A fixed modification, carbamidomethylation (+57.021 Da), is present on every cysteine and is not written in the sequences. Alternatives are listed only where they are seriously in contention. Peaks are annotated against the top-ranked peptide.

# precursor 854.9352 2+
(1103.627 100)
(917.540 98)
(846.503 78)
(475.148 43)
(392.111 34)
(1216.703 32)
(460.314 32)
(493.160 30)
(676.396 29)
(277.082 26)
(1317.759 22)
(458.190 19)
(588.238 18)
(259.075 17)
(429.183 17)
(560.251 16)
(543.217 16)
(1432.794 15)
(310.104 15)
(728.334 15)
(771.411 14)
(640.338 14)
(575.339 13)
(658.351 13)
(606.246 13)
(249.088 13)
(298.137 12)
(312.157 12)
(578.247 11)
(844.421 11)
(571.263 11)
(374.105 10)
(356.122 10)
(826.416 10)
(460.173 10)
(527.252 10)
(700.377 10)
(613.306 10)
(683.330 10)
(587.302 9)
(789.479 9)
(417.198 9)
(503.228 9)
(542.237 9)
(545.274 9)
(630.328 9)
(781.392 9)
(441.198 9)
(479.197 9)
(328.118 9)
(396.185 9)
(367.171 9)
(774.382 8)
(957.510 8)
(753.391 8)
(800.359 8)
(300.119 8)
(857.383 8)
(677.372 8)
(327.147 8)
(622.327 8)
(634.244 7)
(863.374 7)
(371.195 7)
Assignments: y10+ = 1103.627; y9+ = 917.540; y8+ = 846.503; b4-H2O+ = 475.148; b3+ = 392.111; y11+ = 1216.703; y4+ = 460.314; b4+ = 493.160; y6+ = 676.396; b2+ = 277.082; y12+ = 1317.759; b5-H2O+ = 588.238; b2-H2O+ = 259.075; y13+ = 1432.794; b6-CH4SO+ = 728.334; y5+ = 575.339; b5+ = 606.246; a2+ = 249.088; b3-H2O+ = 374.105; y7+ = 789.479; b3-CH4SO+ = 328.118; b7+ = 863.374
Best candidate: M[+15.9949]EDTLWAGLTDSLIK - high
Explained intensity: 61%
Organism: Xenopus laevis
Measured neutral mass: 1707.856 Da
Stretches of unproven order: M1-E2, S12-K15

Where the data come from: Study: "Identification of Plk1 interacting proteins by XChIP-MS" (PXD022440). Organism of origin: Xenopus laevis. Sample details: material: chromatin immunoprecipitate from sperm nuclei replicated in egg extract; extract: formaldehyde cross-linked chromatin immunoprecipitation, in-gel tryptic digest. For digestion, trypsin was used. For these measurements the instrument was TripleTOF 4600.